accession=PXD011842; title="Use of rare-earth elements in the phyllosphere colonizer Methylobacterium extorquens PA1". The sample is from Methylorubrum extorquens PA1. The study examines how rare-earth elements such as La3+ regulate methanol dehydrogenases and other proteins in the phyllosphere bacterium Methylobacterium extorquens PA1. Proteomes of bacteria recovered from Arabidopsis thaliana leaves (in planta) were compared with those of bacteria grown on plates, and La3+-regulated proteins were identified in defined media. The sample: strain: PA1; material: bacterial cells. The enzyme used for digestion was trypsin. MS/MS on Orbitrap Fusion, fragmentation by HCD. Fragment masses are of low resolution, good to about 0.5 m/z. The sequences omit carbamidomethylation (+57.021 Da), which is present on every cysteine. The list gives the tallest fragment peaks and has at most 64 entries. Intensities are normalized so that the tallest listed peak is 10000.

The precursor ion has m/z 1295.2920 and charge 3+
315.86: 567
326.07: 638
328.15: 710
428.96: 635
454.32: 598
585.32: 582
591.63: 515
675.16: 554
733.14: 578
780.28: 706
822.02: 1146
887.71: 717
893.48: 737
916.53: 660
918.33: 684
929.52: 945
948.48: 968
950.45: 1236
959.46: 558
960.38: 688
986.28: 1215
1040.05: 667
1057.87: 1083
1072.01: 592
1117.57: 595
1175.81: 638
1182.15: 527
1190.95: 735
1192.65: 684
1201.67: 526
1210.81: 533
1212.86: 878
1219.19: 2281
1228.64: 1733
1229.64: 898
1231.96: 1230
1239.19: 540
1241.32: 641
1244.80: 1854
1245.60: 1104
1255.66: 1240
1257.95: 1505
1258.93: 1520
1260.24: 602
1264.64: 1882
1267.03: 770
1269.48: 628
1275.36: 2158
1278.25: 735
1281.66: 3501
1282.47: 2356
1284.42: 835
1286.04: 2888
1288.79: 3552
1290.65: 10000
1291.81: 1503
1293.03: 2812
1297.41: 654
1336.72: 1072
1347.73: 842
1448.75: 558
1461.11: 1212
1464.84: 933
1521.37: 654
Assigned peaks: no assignments
Likeliest peptide: none found